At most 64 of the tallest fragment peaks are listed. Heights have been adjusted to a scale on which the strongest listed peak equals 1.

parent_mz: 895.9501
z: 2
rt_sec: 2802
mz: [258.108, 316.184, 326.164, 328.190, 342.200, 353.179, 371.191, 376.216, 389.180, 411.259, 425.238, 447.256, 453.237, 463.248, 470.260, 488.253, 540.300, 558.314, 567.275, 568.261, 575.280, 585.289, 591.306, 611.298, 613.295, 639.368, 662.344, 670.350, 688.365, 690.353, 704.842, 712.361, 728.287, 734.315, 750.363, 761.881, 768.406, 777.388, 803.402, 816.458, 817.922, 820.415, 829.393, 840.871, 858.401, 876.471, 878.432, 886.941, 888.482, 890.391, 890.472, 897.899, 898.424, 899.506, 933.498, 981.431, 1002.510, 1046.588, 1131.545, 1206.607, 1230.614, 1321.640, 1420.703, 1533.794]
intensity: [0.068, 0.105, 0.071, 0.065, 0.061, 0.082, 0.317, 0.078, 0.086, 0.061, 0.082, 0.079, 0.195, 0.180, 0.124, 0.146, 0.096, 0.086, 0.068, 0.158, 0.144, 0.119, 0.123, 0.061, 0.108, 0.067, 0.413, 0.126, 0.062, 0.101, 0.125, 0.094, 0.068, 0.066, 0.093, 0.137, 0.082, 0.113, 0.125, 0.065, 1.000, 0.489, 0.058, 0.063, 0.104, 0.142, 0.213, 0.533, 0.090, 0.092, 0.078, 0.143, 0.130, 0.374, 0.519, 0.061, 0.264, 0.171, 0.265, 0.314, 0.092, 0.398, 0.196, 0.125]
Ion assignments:
376.216 y4
463.248 y5
591.306 y6
662.344 y7
876.471 y9
933.498 y10
1046.588 y11
1206.607 y12
1321.640 y13
1420.703 y14
1533.794 y15
258.108 b2
371.191 b3
470.260 b4
585.289 b5
858.401 b7
353.179 b3-H2O
453.237 b4-NH3
567.275 b5-H2O
568.261 b5-NH3
728.287 b6-NH3
886.941 precursor-H2O²⁺
342.200 int. ELV
Rank 1: QELVDC[Carbamidomethyl]LGTIAQSGTAK
Match probability: 99%
Other possibilities: none close
Modified residues: carbamidomethylation on C6 | Calculated monoisotopic mass: 1789.8880 Da | Mass error: -1.3 ppm | Matched intensity: 44% | Bond coverage: 11 of 16 | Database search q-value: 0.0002 | Observed mass: 1789.886 Da | Residues whose order the peaks leave open: Q1-E2, T9-I10, G14-K17

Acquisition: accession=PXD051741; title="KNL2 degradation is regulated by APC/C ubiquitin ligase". The sample originates from Arabidopsis thaliana. Conditions of this sample: extract: IgG bead affinity purification, in-gel tryptic digest. The protease used was trypsin. The mass spectrometer used for acquisition was maXis.